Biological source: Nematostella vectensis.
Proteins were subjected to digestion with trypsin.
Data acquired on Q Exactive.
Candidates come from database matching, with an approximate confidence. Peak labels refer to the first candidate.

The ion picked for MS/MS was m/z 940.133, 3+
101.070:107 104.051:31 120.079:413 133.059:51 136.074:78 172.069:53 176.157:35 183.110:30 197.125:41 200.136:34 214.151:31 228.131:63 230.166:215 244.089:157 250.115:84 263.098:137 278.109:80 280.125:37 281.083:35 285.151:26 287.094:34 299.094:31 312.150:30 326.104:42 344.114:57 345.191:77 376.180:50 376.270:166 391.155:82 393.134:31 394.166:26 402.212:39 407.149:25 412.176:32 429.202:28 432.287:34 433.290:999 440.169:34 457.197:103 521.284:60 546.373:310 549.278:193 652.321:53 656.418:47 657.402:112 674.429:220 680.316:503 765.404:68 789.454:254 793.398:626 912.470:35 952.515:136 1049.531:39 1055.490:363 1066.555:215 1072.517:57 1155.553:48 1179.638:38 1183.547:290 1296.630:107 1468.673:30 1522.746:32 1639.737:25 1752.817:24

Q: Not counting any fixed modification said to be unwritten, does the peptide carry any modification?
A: Yes, this peptide carries a TMT 6/10/11-plex tag on the N-terminus and a TMT 6/10/11-plex tag on K21.

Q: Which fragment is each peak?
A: 101.070 = imm(Q); 104.051 = imm(M); 120.079 = imm(F); 136.074 = imm(Y); 172.069 = internal GN; 200.136 = internal NI-CO; 228.131 = internal NI; 230.166 = intact tag; 244.089 = internal DQ; 250.115 = internal NY-CO; 263.098 = internal FD; 278.109 = internal NY; 285.151 = internal GNI; 287.094 = internal DGN; 344.114 = internal GDGN; 345.191 = b1; 376.180 = internal LFD; 376.270 = y1; 391.155 = internal FDQ; 393.134 = internal NYD; 402.212 = b2; 407.149 = internal YDQ; 433.290 = y2; 521.284 = a3; 546.373 = y3; 549.278 = b3; 652.321 = a4; 656.418 = y4-H2O; 657.402 = y4-NH3; 674.429 = y4; 680.316 = b4; 765.404 = a5; 789.454 = y5; 793.398 = b5; 952.515 = y6; 1049.531 = y7-NH3; 1055.490 = b7; 1066.555 = y7; 1155.553 = a8; 1179.638 = y8; 1183.547 = b8; 1296.630 = b9; 1468.673 = b11; 1522.746 = y12; 1639.737 = b13; 1752.817 = b14

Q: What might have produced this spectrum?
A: (+229.16)-DGFMLFDQIGDGNINYDQIGK(+229.16)
Confidence: 0.90
Next best: nothing close

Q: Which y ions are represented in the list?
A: y1, y2, y3, y4, y5, y6, y7, y8 and y12.